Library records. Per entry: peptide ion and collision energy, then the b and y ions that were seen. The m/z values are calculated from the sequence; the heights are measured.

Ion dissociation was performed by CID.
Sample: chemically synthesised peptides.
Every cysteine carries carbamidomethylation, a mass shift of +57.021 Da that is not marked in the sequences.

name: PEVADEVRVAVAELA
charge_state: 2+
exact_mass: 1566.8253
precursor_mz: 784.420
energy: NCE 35
data:
- [227.103, 8, "b2"]
- [326.171, 26, "b3"]
- [332.182, 13, "y3"]
- [397.208, 16, "b4"]
- [403.219, 28, "y4"]
- [448.727, 5, "b8^2"]
- [464.285, 1, "y9^2"]
- [498.261, 16, "b9^2"]
- [502.287, 24, "y5"]
- [512.235, 47, "b5"]
- [533.780, 77, "b10^2"]
- [573.324, 11, "y6"]
- [583.314, 160, "b11^2"]
- [586.320, 3, "y11^2"]
- [618.833, 159, "b12^2"]
- [641.278, 30, "b6"]
- [671.372, 9, "y13^2"]
- [672.393, 9, "y7"]
- [683.354, 999, "b13^2"]
- [735.894, 10, "y14^2"]
- [739.896, 669, "b14^2"]
- [740.346, 669, "b7"]
- [828.494, 53, "y8"]
- [896.447, 51, "b8"]
- [927.562, 40, "y9"]
- [995.516, 75, "b9"]
- [1056.605, 35, "y10"]
- [1066.553, 163, "b10"]
- [1165.621, 272, "b11"]
- [1171.632, 29, "y11"]
- [1236.658, 99, "b12"]
- [1242.669, 24, "y12"]
- [1341.737, 26, "y13"]
- [1365.701, 49, "b13"]
- [1470.780, 2, "y14"]
- [1478.785, 1, "b14"]

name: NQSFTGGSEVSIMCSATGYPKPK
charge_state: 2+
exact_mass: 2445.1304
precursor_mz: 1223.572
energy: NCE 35
data:
- [372.261, 10, "y3"]
- [469.313, 422, "y4"]
- [477.209, 46, "b4"]
- [578.257, 52, "b5"]
- [620.297, 3, "y11^2"]
- [632.377, 114, "y5"]
- [635.278, 15, "b6"]
- [689.398, 258, "y6"]
- [692.300, 32, "b7"]
- [720.355, 22, "y13^2"]
- [779.332, 26, "b8"]
- [790.446, 307, "y7"]
- [834.410, 30, "y15^2"]
- [861.483, 129, "y8"]
- [906.437, 44, "y17^2"]
- [908.374, 52, "b9"]
- [934.948, 45, "y18^2"]
- [948.515, 336, "y9"]
- [1007.443, 232, "b10"]
- [1094.475, 140, "b11"]
- [1101.993, 13, "b21^2"]
- [1108.546, 474, "y10"]
- [1207.559, 555, "b12"]
- [1239.586, 843, "y11"]
- [1338.599, 68, "b13"]
- [1352.670, 277, "y12"]
- [1439.702, 999, "y13"]
- [1498.630, 36, "b14"]
- [1538.771, 300, "y14"]
- [1585.662, 12, "b15"]
- [1656.699, 11, "b16"]
- [1667.813, 124, "y15"]
- [1754.845, 89, "y16"]
- [1757.747, 67, "b17"]
- [1811.867, 97, "y17"]
- [1814.768, 49, "b18"]
- [1868.888, 219, "y18"]
- [1969.936, 92, "y19"]
- [1977.832, 81, "b19"]

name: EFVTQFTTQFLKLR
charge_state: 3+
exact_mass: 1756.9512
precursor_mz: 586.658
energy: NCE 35
data:
- [175.119, 9, "y1"]
- [208.653, 5, "y3^2"]
- [265.195, 3, "y4^2"]
- [277.118, 17, "b2"]
- [288.203, 10, "y2"]
- [338.729, 35, "y5^2"]
- [376.187, 9, "b3"]
- [402.758, 21, "y6^2"]
- [416.298, 10, "y3"]
- [453.282, 78, "y7^2"]
- [477.234, 6, "b4"]
- [503.806, 149, "y8^2"]
- [529.382, 10, "y4"]
- [577.340, 999, "y9^2"]
- [605.293, 7, "b5"]
- [641.369, 424, "y10^2"]
- [676.450, 1, "y5"]
- [691.893, 811, "y11^2"]
- [741.427, 158, "y12^2"]
- [752.361, 10, "b6"]
- [792.427, 3, "b13^2"]
- [804.509, 1, "y6"]
- [814.962, 6, "y13^2"]
- [853.409, 1, "b7"]
- [905.557, 2, "y7"]
- [954.457, 1, "b8"]
- [1342.668, 1, "b11"]

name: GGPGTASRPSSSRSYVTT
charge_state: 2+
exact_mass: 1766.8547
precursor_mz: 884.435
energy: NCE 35
data:
- [269.124, 9, "b4"]
- [320.182, 5, "y3"]
- [370.172, 26, "b5"]
- [391.201, 5, "b9^2"]
- [441.209, 22, "b6"]
- [478.233, 5, "b11^2"]
- [483.245, 5, "y4"]
- [494.241, 5, "y9^2"]
- [521.749, 14, "b12^2"]
- [528.241, 37, "b7"]
- [542.767, 24, "y10^2"]
- [570.277, 49, "y5"]
- [599.800, 279, "b13^2"]
- [620.818, 52, "y11^2"]
- [643.316, 84, "b14^2"]
- [664.334, 58, "y12^2"]
- [684.342, 477, "b8"]
- [699.852, 86, "y13^2"]
- [724.847, 102, "b15^2"]
- [726.378, 46, "y6"]
- [750.376, 82, "y14^2"]
- [774.382, 225, "b16^2"]
- [778.887, 39, "y15^2"]
- [781.395, 47, "b9"]
- [813.410, 100, "y7"]
- [824.906, 712, "b17^2"]
- [827.413, 104, "y16^2"]
- [855.924, 50, "y17^2"]
- [868.427, 52, "b10"]
- [900.442, 69, "y8"]
- [955.459, 53, "b11"]
- [987.474, 36, "y9"]
- [1042.491, 41, "b12"]
- [1084.527, 999, "y10"]
- [1198.592, 14, "b13"]
- [1240.628, 13, "y11"]
- [1285.624, 21, "b14"]
- [1327.660, 7, "y12"]
- [1398.697, 6, "y13"]
- [1448.688, 1, "b15"]
- [1499.745, 6, "y14"]
- [1547.756, 3, "b16"]
- [1556.766, 3, "y15"]

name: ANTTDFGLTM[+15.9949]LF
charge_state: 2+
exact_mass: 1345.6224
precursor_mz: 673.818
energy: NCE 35
data:
- [279.170, 129, "y2"]
- [287.135, 39, "b3"]
- [388.183, 43, "b4"]
- [426.206, 138, "y3"]
- [503.210, 395, "b5"]
- [527.253, 999, "y4"]
- [640.337, 127, "y5"]
- [650.278, 617, "b6"]
- [697.359, 904, "y6"]
- [707.299, 76, "b7"]
- [820.384, 704, "b8"]
- [844.427, 687, "y7"]
- [921.431, 181, "b9"]
- [959.454, 206, "y8"]
- [1060.502, 68, "y9"]
- [1068.467, 326, "b10"]
- [1161.550, 21, "y10"]
- [1181.551, 315, "b11"]
- [1275.593, 1, "y11"]

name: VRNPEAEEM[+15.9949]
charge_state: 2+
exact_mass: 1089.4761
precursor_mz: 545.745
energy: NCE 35
data:
- [166.053, 184, "y1"]
- [234.140, 1, "b4^2"]
- [256.177, 156, "b2"]
- [295.096, 319, "y2"]
- [334.180, 2, "b6^2"]
- [370.220, 336, "b3"]
- [398.701, 18, "b7^2"]
- [424.138, 196, "y3"]
- [463.222, 114, "b8^2"]
- [467.272, 25, "b4"]
- [495.176, 459, "y4"]
- [496.211, 71, "y8^2"]
- [596.315, 587, "b5"]
- [624.218, 19, "y5"]
- [667.352, 768, "b6"]
- [721.271, 281, "y6"]
- [796.395, 999, "b7"]
- [835.314, 246, "y7"]
- [925.437, 822, "b8"]
- [991.415, 7, "y8"]

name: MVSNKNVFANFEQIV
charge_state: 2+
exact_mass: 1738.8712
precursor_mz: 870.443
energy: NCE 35
data:
- [318.148, 8, "b3"]
- [359.229, 23, "y3"]
- [387.202, 2, "b7^2"]
- [432.191, 14, "b4"]
- [460.737, 3, "b8^2"]
- [488.271, 28, "y4"]
- [496.255, 5, "b9^2"]
- [553.277, 12, "b10^2"]
- [560.286, 31, "b5"]
- [626.811, 31, "b11^2"]
- [635.340, 76, "y5"]
- [674.329, 68, "b6"]
- [691.332, 62, "b12^2"]
- [711.872, 38, "y12^2"]
- [749.383, 123, "y6"]
- [755.361, 652, "b13^2"]
- [755.388, 652, "y13^2"]
- [773.397, 431, "b7"]
- [804.923, 46, "y14^2"]
- [811.903, 999, "b14^2"]
- [820.420, 170, "y7"]
- [920.466, 264, "b8"]
- [967.488, 248, "y8"]
- [991.503, 234, "b9"]
- [1066.557, 38, "y9"]
- [1105.546, 153, "b10"]
- [1180.600, 26, "y10"]
- [1252.614, 80, "b11"]
- [1308.695, 7, "y11"]
- [1381.657, 97, "b12"]
- [1422.738, 14, "y12"]
- [1509.715, 36, "b13"]
- [1509.770, 36, "y13"]

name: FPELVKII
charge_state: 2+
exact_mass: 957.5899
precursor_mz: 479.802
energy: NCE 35
data:
- [236.678, 1, "y4^2"]
- [245.128, 240, "b2"]
- [245.186, 240, "y2"]
- [293.220, 1, "y5^2"]
- [357.713, 181, "b6^2"]
- [357.742, 181, "y6^2"]
- [373.281, 122, "y3"]
- [374.171, 111, "b3"]
- [406.268, 999, "y7^2"]
- [414.255, 265, "b7^2"]
- [472.349, 105, "y4"]
- [487.255, 32, "b4"]
- [585.433, 114, "y5"]
- [586.324, 148, "b5"]
- [714.419, 493, "b6"]
- [714.476, 493, "y6"]
- [811.529, 55, "y7"]
- [827.503, 180, "b7"]

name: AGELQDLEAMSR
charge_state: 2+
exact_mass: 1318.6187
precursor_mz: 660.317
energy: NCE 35
data:
- [258.108, 174, "b3"]
- [262.151, 232, "y2"]
- [371.193, 259, "b4"]
- [393.191, 282, "y3"]
- [411.195, 18, "y7^2"]
- [464.229, 593, "y4"]
- [475.224, 72, "y8^2"]
- [499.251, 276, "b5"]
- [531.766, 92, "y9^2"]
- [593.271, 660, "y5"]
- [596.287, 372, "y10^2"]
- [614.278, 340, "b6"]
- [706.355, 740, "y6"]
- [727.362, 252, "b7"]
- [821.382, 999, "y7"]
- [856.405, 299, "b8"]
- [927.442, 216, "b9"]
- [949.441, 909, "y8"]
- [1058.482, 255, "b10"]
- [1062.525, 248, "y9"]
- [1145.514, 107, "b11"]
- [1191.567, 47, "y10"]
- [1248.589, 3, "y11"]